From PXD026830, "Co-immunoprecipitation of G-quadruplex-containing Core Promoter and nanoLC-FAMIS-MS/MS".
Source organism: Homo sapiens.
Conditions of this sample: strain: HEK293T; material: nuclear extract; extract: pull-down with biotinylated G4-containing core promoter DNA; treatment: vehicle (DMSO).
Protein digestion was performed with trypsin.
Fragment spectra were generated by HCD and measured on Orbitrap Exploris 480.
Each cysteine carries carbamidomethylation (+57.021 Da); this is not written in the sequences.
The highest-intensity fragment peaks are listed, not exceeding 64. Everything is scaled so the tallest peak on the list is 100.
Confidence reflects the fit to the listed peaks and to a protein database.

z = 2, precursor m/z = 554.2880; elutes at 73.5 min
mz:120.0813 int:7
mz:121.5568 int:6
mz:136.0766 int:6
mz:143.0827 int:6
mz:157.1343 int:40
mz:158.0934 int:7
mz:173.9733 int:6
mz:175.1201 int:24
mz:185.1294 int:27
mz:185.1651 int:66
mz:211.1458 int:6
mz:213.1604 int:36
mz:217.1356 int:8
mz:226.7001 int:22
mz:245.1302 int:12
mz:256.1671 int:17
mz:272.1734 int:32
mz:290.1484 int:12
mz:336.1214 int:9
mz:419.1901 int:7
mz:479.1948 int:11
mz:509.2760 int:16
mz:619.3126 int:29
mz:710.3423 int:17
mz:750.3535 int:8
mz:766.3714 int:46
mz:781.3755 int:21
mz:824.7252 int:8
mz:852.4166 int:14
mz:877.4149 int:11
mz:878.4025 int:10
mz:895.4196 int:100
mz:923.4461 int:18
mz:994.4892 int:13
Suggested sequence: IVEFSLEDR, confident
Mods: none | Precursor error: +0.6 ppm | Intensity explained: 54% | Backbone bonds with an ion: 7 of 8 | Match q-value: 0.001 | Neutral mass: 1106.561 Da | Cleavage: one end was not made by the enzyme | Order not fixed by the main ion series: S5-L6
Annotated peaks: imm(F) at 120.0813 | y1-NH3 at 158.0934 | y1 at 175.1201 | a2 at 185.1651 | b2 at 213.1604 | y2 at 290.1484 | y3 at 419.1901 | y5 at 619.3126 | y6 at 766.3714 | y7-H2O at 877.4149 | y7-NH3 at 878.4025 | y7 at 895.4196 | y8 at 994.4892